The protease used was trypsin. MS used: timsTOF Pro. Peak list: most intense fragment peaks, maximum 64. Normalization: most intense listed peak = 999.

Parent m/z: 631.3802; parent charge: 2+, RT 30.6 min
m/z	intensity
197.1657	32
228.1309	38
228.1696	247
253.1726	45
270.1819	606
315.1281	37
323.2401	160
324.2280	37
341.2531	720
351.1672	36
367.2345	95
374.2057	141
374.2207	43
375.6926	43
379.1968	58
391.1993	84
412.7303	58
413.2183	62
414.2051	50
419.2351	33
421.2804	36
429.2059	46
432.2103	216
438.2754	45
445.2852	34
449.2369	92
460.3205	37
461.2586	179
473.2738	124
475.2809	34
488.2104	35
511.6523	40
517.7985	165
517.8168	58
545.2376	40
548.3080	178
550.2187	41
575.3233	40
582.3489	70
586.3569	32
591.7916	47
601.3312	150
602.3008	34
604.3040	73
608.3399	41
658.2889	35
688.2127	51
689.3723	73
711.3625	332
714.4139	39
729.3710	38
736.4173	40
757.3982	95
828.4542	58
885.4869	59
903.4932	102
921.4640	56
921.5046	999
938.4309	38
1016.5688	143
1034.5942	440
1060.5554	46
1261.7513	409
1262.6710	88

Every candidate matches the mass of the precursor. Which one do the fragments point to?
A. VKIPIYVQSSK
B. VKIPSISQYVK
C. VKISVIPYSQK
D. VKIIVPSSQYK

A fits best. Matched b and y ions per candidate: 10 for A, 8 for B, 6 for C and 6 for D.

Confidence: 99%
Fragment assignments: 921.50 (y8) | 341.25 (b3) | 1034.59 (y9) | 1261.75 (p) | 711.36 (y6) | 228.17 (b2) | 432.21 (y4-NH3) | 461.26 (y8²⁺) | 548.31 (y5) | 517.80 (y9²⁺) | 323.24 (b3-H2O) | 601.33 (int. PIYVQ) | 1016.57 (y9-H2O) | 374.21 (int. PIY) | 473.27 (int. PIYV) | 903.49 (y8-H2O) | 449.24 (y4) | 391.20 (int. YVQ) | 412.73 (y7²⁺) | 324.23 (b3-NH3) | 421.28 (b4-NH3)